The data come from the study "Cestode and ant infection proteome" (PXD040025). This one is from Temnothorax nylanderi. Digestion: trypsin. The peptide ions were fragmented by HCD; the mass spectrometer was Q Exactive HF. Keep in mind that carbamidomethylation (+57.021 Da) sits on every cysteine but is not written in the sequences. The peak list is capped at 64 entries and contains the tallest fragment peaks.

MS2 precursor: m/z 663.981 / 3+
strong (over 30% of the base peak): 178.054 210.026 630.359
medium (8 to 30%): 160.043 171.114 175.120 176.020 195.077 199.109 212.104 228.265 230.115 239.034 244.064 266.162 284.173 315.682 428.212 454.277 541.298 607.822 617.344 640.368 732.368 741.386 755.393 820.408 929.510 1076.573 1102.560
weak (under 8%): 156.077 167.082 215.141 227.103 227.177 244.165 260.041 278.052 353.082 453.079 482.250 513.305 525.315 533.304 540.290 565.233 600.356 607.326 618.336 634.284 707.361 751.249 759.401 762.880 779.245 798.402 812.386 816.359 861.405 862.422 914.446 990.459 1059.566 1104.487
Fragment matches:
- y2 +HK, 284.173
- y4 +GL, 454.277
- y5 +Y, 617.344
- y6 +D, 732.368
- y7 +E, 861.405
- y8 +E, 990.459
- y9 +N, 1104.487
- b2 +PT, 199.109
- b4 +TQ, 428.212
- b5 +L, 541.298
- b6 +V, 640.368
- b7 +D, 755.393
- y2-H2O, 266.162
- a2, 171.114
- a5, 513.305
Likeliest peptide: PTTQLVDMNEEDYGLHK - confident, 99%
Share of listed intensity explained: 23%
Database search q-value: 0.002
Protein match: Fatty acid synthase (DBV15_09268, A0A4V3S9P6)